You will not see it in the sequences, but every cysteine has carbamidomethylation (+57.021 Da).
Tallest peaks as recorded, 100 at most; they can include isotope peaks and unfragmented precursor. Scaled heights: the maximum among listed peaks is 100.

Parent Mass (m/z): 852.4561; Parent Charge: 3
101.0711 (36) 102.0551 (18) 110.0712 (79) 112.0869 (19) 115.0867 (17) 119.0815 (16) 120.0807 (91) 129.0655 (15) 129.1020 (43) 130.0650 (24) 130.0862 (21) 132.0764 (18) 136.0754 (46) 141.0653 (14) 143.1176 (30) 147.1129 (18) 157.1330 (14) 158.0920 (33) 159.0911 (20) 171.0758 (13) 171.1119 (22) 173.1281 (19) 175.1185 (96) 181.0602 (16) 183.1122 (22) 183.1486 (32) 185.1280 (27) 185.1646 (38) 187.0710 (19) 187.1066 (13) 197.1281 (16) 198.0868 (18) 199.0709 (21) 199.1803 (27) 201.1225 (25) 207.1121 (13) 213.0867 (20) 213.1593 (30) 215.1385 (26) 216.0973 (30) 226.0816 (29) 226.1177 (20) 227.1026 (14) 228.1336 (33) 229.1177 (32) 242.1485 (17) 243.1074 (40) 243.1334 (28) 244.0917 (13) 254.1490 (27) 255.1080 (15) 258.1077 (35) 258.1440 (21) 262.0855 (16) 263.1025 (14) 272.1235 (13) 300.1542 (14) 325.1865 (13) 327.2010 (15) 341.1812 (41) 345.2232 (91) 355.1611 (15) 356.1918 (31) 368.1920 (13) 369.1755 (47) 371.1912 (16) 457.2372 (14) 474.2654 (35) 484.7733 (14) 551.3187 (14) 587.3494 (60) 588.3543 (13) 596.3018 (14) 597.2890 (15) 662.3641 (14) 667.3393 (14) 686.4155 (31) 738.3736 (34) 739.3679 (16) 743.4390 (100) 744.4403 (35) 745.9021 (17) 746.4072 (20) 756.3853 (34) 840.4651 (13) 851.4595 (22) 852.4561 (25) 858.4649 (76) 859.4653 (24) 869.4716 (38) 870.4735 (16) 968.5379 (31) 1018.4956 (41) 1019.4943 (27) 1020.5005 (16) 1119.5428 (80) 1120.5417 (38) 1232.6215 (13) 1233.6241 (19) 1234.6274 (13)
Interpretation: QSGLLDAALVLNQLTCN[+0.9840]GVLEGIR (prob. 99%)
Mods: deamidation on N17
Chemical formula: C109H187N31O37S
Calculated monoisotopic mass: 2554.3425 Da
Mass error: +1.6 ppm
Cleavages seen: 14 of 23
Order taken from the database: Q1-S2, G3-A8, L11-Q13, G22-I23
Ion assignments:
  175.1185 y1
  345.2232 y3
  474.2654 y4
  587.3494 y5
  686.4155 y6
  743.4390 y7
  858.4649 y8
  1018.4956 y9
  1119.5428 y10
  1232.6215 y11
  216.0973 b2
  756.3853 b8
  869.4716 b9
  968.5379 b10
  158.0920 y1-NH3
  457.2372 y4-NH3
  198.0868 b2-H2O
  199.0709 b2-NH3
  255.1080 b3-H2O
  368.1920 b4-H2O
  369.1755 b4-NH3
  596.3018 b6-H2O
  597.2890 b6-NH3
  667.3393 b7-H2O
  738.3736 b8-H2O
  101.0711 a1
  852.4561 precursor³⁺
  143.1176 internal GL-CO
  157.1330 internal AL-CO
  171.1119 internal GL
  185.1280 internal AL
  185.1646 internal LV-CO
  187.0710 internal DA
  197.1281 internal LT-H2O
  201.1225 internal LD-CO
  213.1593 internal LV
  215.1385 internal LT
  228.1336 internal LN
  229.1177 internal LD
  242.1485 internal QL
  243.1074 internal NQ
  243.1334 internal LE
  258.1077 internal DAA
  258.1440 internal SGL
  262.0855 internal TC
  272.1235 internal N[+0.9840]GV
  300.1542 internal LDA
  327.2010 internal VLN
  356.1918 internal LNQ
  371.1912 internal LDAA
  102.0551 imm. E
  112.0869 imm. R-NH3
  588.3543 y5 13C
  744.4403 y7 13C
  859.4653 y8 13C
  870.4735 b9 13C
  1019.4943 y9 13C
  1020.5005 y9 13C2
  1120.5417 y10 13C
  1233.6241 y11 13C
  1234.6274 y11 13C2

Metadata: Sample origin: Brugia malayi. Sample details: material: microfilariae; time: microfilariae; treatment: PNGase F deglycosylation in 18O water; extract: total tryptic peptides (no enrichment). The protease used was trypsin. Instrument used: Q Exactive. Fragmentation used: HCD.